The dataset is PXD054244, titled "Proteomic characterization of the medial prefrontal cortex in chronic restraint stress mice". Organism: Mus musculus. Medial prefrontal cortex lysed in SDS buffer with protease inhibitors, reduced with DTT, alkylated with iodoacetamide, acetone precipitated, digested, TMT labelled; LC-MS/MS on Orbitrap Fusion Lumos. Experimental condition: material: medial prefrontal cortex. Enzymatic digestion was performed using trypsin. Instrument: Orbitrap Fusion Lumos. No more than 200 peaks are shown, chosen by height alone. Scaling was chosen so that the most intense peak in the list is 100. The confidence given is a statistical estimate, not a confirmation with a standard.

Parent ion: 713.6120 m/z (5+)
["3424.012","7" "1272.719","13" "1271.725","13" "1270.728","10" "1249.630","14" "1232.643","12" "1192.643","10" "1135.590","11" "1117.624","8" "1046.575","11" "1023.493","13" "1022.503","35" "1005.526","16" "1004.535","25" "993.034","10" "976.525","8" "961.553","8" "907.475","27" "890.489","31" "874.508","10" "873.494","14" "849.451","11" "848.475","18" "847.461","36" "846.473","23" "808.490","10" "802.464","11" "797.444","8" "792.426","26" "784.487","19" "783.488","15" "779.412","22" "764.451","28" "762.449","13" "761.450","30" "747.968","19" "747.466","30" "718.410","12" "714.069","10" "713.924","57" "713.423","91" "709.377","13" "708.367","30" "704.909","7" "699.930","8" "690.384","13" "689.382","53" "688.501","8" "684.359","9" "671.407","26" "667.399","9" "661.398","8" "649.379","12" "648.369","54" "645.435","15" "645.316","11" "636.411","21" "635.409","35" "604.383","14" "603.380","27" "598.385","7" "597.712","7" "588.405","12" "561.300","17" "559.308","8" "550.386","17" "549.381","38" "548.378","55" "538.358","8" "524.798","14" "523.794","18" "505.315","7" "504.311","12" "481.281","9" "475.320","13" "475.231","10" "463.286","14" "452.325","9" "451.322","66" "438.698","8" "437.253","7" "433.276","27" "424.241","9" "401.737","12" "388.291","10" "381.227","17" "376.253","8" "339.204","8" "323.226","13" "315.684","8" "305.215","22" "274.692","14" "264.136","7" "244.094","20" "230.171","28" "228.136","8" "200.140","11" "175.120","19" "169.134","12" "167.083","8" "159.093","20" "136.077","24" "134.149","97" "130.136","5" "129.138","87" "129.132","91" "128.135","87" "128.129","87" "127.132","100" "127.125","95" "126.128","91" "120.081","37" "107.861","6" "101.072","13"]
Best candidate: [TMTpro]-ASPELAMPSPLQSTVGSLPVTK[TMTpro]PESK[TMTpro] (very likely, 90%)
Explained intensity: 41%
Bond coverage: 10 of 25
From protein: Oxysterol-binding protein 2 (Osbp2, Q5QNQ6)
Species: Mus musculus
Residues whose order the peaks leave open: P3-E4, A6-L18, P19-V20, T21-K22
Ion assignments:
| m/z | ion |
|---|---|
| 451.32 | y(1) +K[TMTpro] |
| 538.36 | y(2) +S |
| 667.40 | y(3) +E |
| 764.45 | y(4) +P |
| 433.28 | y(6)+++ +TK[TMTpro] |
| 747.47 | y(8)++ +PV |
| 376.25 | b(1) +[TMTpro]-A |
| 463.29 | b(2) +S |
| 689.38 | b(4) +PE |
| 802.46 | b(5) +L |
| 101.07 | Imm-Q |
| 305.22 | whole tag |
| 126.13 | reporter |
| 127.13 | reporter |
| 127.13 | reporter |
| 128.13 | reporter |
| 128.14 | reporter |
| 129.13 | reporter |
| 129.14 | reporter |
| 130.14 | reporter |
| 134.15 | reporter |
| 452.33 | y(1) M+1 |
| 690.38 | b(4) M+1 |
| 747.97 | y(8)++ M+1 |
Probably co-isolated: [TMTpro]-QTNLENLDQAFSVAER, 3+, precursor 713.71. Ions: y(1) 175.12, y(5) 561.30, b(3) 648.37, y(6) 708.37, b(4) 761.45, y(7) 779.41, b(5) 890.49, b(6) 1004.54, b(7) 1117.62, b(8) 1232.64, y(11) 1249.63